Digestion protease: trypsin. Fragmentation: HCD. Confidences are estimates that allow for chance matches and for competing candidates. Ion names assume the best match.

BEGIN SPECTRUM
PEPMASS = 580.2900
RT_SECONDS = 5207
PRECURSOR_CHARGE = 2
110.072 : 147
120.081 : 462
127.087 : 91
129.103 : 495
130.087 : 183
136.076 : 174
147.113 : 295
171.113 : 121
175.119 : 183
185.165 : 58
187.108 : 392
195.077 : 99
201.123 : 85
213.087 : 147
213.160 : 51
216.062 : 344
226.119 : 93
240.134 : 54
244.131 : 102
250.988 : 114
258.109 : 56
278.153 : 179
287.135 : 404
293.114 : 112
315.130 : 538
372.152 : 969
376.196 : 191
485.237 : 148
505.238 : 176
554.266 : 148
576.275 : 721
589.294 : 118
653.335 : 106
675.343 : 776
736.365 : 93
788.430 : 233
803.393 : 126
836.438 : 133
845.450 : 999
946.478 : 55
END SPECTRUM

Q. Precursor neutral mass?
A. 1158.565 Da, from (m/z − 1.00728) × 2.

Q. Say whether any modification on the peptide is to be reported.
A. Yes. Present: carbamylation on the N-terminus.

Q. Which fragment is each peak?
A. 171.113 is internal GL; 175.119 is y1; 185.165 is internal LV-CO; 213.160 is internal LV; 216.062 is b2; 287.135 is a3; 315.130 is b3; 372.152 is b4; 376.196 is y3; 485.237 is b5; 505.238 is y4; 576.275 is y5; 675.343 is y6; 788.430 is y7; 845.450 is y8

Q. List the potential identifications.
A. [Carbamyl]-GDVGLVAENSR
Posterior probability: 99%

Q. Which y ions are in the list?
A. y1, y3, y4, y5, y6, y7 and y8.

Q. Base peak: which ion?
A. m/z: 845.450 | Ion: y8 | Description: the last 8 residues (GLVAENSR), charge 1+

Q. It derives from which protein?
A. DNA ligase 1 (LIG1, P18858), residues 377 to 387.